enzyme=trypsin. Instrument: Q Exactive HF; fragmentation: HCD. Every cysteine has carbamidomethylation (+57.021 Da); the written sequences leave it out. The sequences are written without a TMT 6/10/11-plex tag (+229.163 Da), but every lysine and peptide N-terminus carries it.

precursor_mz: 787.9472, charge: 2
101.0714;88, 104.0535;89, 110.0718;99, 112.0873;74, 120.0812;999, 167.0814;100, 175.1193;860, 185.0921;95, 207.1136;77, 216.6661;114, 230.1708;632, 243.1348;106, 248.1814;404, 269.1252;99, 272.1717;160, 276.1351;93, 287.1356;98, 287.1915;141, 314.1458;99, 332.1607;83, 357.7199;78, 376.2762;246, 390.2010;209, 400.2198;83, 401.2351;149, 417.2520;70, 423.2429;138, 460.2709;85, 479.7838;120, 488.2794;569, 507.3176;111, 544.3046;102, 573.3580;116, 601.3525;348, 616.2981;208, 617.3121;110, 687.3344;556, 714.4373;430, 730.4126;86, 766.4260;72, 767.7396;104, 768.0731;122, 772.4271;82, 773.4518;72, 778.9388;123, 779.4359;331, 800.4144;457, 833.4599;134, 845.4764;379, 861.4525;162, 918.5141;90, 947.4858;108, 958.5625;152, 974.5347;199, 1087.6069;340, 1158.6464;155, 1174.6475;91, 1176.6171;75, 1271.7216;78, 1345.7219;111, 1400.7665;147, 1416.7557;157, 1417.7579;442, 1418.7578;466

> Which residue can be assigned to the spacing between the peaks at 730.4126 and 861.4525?
A residue mass of 131.0405, that of methionine (M), matches the observed gap of 131.0399.

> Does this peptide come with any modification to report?
No modifications to list.

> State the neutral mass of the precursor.
Neutral mass: 1573.880 Da; formula: (m/z − 1.00728) × 2.

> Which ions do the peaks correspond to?
104.05 = Imm-M | 112.09 = Imm-R-NH3 | 175.12 = y1 | 230.17 = tag ion | 243.13 = int. LE | 287.14 = y2-NH3 | 287.19 = b1 | 400.22 = y3-NH3 | 401.24 = b2 | 417.25 = y3 | 460.27 = a3 | 488.28 = y4 | 573.36 = a4 | 601.35 = b4 | 714.44 = b5 | 730.41 = y6 | 778.94 = precursor-H2O++ | 779.44 = precursor-NH3++ | 845.48 = b6 | 861.45 = y7 | 958.56 = b7 | 974.53 = y8 | 1087.61 = b8 | 1158.65 = b9 | 1174.65 = y10 | 1271.72 = b10 | 1400.77 = b11

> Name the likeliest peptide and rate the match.
GNSIIMLEALER (prob. 99%)

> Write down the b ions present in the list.
b1, b2, b4, b5, b6, b7, b8, b9, b10 and b11.

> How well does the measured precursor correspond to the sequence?
A theoretical m/z of 787.9423 puts the error at +6.2 ppm.

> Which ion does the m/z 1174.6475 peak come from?
m/z 1174.6475, ion y10, the last 10 residues (SIIMLEALER), charge 1+.